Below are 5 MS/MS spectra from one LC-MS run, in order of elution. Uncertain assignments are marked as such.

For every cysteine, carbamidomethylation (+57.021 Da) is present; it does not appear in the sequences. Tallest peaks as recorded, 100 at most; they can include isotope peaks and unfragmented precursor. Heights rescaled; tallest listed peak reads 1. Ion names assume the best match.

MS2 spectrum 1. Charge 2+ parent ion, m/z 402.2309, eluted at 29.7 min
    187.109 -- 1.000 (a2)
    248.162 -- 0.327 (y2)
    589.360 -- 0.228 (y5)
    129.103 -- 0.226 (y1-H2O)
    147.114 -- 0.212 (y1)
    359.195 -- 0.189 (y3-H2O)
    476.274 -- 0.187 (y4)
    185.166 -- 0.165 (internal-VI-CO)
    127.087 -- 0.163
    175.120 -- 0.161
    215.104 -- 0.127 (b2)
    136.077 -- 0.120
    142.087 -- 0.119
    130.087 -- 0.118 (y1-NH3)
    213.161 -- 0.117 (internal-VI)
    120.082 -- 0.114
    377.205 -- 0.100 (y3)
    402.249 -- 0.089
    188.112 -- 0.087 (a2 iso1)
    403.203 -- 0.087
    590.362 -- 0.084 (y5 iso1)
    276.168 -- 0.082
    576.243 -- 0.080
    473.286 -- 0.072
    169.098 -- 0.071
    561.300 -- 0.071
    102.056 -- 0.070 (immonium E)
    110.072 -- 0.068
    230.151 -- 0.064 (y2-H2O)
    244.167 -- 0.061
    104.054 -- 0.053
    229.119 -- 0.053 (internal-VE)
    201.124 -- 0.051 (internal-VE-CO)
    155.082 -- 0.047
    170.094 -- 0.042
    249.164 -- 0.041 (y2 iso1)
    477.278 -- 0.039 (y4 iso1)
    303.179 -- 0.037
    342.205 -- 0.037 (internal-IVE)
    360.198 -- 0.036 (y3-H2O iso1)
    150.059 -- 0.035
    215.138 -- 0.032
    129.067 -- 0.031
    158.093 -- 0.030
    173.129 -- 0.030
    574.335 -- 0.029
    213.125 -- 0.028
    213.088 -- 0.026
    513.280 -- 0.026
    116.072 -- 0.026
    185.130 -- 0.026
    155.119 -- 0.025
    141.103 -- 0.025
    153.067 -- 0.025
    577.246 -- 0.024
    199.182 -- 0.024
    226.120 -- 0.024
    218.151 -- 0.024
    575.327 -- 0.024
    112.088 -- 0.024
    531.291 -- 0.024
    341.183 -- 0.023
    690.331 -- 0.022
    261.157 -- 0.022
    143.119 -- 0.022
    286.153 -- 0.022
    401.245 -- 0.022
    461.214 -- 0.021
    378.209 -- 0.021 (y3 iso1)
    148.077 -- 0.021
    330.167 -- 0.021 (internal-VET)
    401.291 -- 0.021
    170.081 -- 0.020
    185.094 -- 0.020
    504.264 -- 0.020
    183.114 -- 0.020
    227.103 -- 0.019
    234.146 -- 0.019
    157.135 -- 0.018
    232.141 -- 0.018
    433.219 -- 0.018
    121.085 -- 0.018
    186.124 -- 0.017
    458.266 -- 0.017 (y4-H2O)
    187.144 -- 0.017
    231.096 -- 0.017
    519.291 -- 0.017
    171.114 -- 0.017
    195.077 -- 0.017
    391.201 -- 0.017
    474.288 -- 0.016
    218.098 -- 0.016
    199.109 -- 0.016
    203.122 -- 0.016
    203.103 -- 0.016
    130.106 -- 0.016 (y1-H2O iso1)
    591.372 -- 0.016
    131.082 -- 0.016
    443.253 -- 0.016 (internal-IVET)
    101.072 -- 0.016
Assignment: DVIVETK
Match probability: 0.90
Next best: none close
Protein: Long-chain fatty acid-CoA ligase (FAA4, A0A1D8PU56) | Organism: Candida albicans

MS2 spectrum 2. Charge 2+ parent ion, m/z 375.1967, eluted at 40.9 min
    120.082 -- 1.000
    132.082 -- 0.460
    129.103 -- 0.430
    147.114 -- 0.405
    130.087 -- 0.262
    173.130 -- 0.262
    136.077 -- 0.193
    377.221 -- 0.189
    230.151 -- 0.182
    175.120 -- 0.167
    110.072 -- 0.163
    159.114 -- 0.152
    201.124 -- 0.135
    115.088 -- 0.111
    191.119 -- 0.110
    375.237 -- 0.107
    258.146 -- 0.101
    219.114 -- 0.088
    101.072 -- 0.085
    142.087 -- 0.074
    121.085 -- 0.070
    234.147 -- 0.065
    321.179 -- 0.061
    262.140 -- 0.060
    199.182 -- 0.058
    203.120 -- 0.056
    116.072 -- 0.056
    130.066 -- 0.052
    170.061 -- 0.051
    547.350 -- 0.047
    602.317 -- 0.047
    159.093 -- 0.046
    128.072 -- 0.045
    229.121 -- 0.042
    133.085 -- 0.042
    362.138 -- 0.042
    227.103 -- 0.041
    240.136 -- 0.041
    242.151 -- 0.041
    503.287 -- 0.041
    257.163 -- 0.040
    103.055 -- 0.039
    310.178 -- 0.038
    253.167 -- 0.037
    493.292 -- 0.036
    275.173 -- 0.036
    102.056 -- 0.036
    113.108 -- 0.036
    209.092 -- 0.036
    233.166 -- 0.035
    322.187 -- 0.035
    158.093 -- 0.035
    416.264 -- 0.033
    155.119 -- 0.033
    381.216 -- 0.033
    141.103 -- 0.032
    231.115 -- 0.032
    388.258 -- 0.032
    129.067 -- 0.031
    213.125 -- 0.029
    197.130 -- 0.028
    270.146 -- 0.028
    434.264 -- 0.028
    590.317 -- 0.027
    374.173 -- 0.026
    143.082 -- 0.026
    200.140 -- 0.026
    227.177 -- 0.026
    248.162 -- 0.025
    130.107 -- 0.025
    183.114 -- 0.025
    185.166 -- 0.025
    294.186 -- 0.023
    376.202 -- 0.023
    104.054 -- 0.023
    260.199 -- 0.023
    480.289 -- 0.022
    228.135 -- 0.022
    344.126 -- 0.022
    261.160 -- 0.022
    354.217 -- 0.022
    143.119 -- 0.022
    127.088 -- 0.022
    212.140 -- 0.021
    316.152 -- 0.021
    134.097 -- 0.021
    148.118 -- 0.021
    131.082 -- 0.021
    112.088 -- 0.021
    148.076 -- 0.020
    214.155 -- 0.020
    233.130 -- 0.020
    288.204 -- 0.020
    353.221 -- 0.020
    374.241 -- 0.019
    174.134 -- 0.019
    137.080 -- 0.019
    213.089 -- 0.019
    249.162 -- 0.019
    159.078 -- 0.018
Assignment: none found

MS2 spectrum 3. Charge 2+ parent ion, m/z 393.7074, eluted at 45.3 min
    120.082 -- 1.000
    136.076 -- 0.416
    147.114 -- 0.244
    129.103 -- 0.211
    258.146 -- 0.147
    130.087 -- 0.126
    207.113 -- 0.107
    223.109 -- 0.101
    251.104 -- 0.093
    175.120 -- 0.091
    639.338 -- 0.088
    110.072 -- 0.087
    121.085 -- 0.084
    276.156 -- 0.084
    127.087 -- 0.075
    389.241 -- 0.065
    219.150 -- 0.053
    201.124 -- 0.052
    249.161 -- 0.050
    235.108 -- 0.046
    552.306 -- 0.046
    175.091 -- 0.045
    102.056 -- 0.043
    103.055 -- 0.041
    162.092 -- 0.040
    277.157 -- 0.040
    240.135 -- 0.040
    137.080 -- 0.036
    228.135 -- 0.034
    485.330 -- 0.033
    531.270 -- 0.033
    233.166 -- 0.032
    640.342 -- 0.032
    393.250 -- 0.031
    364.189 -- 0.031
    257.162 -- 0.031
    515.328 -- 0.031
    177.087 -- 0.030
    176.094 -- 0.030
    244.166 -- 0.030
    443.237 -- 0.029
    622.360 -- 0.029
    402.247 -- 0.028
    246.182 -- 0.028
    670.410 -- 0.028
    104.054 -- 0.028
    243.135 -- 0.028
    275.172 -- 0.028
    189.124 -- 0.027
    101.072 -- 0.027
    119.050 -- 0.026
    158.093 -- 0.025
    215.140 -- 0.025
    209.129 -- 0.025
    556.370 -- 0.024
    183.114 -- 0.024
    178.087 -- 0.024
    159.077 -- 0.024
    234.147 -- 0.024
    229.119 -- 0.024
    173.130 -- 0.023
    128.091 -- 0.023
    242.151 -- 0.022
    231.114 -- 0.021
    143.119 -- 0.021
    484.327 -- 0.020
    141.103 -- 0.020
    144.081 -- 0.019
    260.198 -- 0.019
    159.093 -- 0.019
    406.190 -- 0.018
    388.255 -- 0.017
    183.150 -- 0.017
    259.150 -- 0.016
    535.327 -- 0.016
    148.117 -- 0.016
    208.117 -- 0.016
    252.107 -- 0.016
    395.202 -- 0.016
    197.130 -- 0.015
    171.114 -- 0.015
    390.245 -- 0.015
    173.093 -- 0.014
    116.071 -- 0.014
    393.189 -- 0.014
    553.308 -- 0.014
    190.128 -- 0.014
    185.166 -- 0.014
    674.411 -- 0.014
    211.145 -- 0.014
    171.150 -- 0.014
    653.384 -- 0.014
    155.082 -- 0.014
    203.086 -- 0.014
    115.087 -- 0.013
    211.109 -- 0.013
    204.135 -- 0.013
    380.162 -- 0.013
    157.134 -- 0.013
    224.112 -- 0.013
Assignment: no peptide assigned

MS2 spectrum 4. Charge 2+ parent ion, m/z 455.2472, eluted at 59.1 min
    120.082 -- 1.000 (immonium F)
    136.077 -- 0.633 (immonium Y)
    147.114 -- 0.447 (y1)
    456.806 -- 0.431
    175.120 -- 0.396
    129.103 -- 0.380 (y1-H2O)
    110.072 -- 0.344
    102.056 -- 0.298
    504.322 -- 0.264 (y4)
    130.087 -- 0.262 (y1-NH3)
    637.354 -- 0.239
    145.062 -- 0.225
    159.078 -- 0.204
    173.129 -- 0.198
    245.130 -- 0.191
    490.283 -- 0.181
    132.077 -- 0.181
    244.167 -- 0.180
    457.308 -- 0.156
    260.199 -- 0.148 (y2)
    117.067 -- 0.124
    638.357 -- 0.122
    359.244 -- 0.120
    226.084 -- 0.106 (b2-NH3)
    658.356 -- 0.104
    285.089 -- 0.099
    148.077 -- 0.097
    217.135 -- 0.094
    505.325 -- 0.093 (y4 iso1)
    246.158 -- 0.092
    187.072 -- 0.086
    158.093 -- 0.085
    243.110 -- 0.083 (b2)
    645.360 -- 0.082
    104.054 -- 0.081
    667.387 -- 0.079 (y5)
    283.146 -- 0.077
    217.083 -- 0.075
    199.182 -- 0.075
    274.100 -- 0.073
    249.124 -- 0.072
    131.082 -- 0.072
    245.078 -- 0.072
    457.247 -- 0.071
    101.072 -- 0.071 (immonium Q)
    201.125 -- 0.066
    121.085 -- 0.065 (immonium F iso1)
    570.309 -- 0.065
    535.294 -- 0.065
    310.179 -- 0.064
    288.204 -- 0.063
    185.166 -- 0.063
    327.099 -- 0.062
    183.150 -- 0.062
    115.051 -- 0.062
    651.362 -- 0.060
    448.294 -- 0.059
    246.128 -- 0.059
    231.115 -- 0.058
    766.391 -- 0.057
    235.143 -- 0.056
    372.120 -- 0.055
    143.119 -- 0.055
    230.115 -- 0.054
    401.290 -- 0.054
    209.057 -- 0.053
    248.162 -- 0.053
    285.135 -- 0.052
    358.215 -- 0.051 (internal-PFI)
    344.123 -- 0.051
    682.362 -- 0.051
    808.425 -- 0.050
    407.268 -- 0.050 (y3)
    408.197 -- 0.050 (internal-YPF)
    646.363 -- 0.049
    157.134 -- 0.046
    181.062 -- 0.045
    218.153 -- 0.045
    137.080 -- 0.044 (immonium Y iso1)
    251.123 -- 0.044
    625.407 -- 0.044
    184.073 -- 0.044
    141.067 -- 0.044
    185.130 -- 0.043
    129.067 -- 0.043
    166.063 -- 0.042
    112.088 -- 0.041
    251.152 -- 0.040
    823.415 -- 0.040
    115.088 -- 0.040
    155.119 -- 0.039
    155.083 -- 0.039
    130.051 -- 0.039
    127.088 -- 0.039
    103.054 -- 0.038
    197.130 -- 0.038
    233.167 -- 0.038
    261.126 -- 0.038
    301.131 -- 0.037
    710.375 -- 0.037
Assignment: NQYPFIK
Match probability: 0.85
Next best: none close
Protein: SAM complex subunit (SAM50, A0A1D8PKC1) | Organism: Candida albicans

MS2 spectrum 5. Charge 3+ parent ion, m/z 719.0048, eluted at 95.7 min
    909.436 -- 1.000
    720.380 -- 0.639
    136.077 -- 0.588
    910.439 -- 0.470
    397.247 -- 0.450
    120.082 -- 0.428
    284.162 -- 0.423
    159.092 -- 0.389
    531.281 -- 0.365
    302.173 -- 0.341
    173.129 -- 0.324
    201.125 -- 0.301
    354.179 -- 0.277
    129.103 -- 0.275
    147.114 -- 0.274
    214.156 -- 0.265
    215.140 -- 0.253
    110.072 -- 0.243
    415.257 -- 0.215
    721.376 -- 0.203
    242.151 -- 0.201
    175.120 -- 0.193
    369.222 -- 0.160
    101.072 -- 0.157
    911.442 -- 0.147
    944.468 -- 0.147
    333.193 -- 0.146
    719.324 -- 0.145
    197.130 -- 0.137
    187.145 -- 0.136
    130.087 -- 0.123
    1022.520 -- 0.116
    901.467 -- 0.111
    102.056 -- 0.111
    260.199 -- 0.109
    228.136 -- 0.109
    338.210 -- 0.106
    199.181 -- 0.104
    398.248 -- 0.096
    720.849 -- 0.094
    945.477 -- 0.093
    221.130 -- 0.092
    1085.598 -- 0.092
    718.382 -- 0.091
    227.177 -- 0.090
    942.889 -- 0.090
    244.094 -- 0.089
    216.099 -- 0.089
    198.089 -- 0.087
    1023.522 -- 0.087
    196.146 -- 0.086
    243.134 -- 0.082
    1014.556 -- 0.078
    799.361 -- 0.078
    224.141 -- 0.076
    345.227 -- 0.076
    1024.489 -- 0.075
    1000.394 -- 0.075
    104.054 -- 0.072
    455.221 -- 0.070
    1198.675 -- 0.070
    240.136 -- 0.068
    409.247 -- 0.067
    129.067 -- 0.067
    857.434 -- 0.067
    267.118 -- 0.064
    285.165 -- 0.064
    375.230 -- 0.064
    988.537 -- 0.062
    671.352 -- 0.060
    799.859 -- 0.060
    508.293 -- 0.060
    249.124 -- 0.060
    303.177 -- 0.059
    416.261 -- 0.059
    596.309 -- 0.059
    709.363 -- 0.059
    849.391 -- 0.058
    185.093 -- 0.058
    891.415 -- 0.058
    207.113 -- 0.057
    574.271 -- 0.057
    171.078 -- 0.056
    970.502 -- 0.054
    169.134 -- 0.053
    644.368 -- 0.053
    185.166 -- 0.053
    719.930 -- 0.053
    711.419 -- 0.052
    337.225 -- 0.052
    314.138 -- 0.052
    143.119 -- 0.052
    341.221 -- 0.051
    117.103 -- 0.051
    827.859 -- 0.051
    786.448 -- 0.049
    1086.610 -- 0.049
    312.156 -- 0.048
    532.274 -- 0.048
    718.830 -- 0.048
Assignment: unknown

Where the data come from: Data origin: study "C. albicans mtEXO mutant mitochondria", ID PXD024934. The specimen is from Candida albicans. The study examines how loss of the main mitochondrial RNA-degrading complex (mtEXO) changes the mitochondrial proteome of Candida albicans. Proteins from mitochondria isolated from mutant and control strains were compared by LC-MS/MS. Recorded for this sample: material: isolated mitochondria; extract: FASP trypsin digest. Cleaved with trypsin. Data were collected with HCD fragmentation on LTQ Orbitrap Elite.